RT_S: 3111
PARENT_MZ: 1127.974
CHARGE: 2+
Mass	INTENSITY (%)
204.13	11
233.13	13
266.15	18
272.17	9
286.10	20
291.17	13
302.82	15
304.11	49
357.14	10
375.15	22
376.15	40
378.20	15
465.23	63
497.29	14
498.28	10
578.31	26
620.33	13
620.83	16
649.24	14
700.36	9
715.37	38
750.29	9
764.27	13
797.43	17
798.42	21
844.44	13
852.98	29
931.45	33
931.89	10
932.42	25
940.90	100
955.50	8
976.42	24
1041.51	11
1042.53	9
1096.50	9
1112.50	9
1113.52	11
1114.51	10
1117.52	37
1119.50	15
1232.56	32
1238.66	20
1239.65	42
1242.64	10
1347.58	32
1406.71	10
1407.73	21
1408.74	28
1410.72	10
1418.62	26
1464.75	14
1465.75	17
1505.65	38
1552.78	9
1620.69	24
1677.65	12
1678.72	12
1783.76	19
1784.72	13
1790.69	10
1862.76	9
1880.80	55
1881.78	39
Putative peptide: TSDAPYDSADDWSEHISSSGK
Chance of being right: 0.99
Monoisotopic mass: 2253.9298 Da
Bonds covered: 16 of 20
From protein: WW domain-containing adapter protein with coiled-coil (Wac, Q924H7)
Organism: Mus musculus
Fragment ions:
| m/z | ion |
|---|---|
| 204.13 | y2 |
| 291.17 | y3 |
| 378.20 | y4 |
| 465.23 | y5 |
| 578.31 | y6 |
| 715.37 | y7 |
| 931.45 | y9 |
| 1117.52 | y10 |
| 1232.56 | y11 |
| 1347.58 | y12 |
| 1418.62 | y13 |
| 1505.65 | y14 |
| 1620.69 | y15 |
| 1783.76 | y16 |
| 1880.80 | y17 |
| 940.90 | y17++ |
| 976.42 | y18++ |
| 304.11 | b3 |
| 375.15 | b4 |
| 750.29 | b7 |
| 1677.65 | b15 |
| 1790.69 | b16 |
| 1862.76 | y17-H2O |
| 931.89 | y17-H2O++ |
| 286.10 | b3-H2O |
| 357.14 | b4-H2O |
| 376.15 | internal PYD |
| 649.24 | internal PYDSAD |

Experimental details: The sample under study is from Mus musculus. Conditions of this sample: strain: NRAS-mutated mouse melanoma cells; material: cultured melanoma cells; medium: HAM F-12 with 10% fetal bovine serum; extract: anti-ARAF immunoprecipitation, on-bead tryptic digest. Digested with trypsin. The instrument in this experiment was Q Exactive HF-X; ions were fragmented by HCD.